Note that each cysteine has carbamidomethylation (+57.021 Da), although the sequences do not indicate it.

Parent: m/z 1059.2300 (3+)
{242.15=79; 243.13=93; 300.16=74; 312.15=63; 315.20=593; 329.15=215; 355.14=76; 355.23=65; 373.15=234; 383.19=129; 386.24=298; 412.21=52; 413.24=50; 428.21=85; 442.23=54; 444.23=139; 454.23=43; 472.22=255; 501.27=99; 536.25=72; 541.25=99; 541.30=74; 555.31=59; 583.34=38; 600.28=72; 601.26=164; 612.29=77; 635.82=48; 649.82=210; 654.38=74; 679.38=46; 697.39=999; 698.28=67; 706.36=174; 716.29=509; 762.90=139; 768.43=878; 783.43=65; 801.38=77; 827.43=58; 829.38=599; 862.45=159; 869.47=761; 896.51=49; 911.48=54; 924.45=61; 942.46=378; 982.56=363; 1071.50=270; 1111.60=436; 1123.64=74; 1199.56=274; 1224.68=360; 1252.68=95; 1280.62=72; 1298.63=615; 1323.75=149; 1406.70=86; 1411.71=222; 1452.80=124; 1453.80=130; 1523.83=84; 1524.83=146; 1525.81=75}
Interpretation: [+26.0157]-MGTGVEDLLEQVLLQAEVLELTAPVDAPAK
Probability correct: 35%
Identified fragments:
315.20,y3
386.24,y4
501.27,y5
697.39,y7
768.43,y8
869.47,y9
982.56,y10
1111.60,y11
1224.68,y12
1323.75,y13
1452.80,y14
1523.83,y15
373.15,b4
472.22,b5
601.26,b6
716.29,b7
829.38,b8
942.46,b9
1071.50,b10
1199.56,b11
1298.63,b12
1411.71,b13
679.38,y7-H2O
355.14,b4-H2O
698.28,b7-H2O
924.45,b9-H2O
1280.62,b12-H2O
444.23,a5
801.38,a8
242.15,LQ internal
243.13,LE internal
300.16,AEV internal
312.15,PVD internal
329.15,QAE internal
355.23,LLQ internal
383.19,APVD internal
413.24,AEVL internal
428.21,QAEV internal
442.23,LQAE internal
1453.80,y14 isotope
1524.83,y15 isotope

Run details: The specimen is from Cupriavidus necator H16. Recorded for this sample: strain: H16 (DSM 428); genome: GCA_000009285.2; material: whole cells; setting: chemostat steady state; medium: minimal medium, ammonium limitation (fructose carbon source); dilution rate: 0.25 per hour. Enzyme: trypsin. Setup: Q Exactive HF, HCD.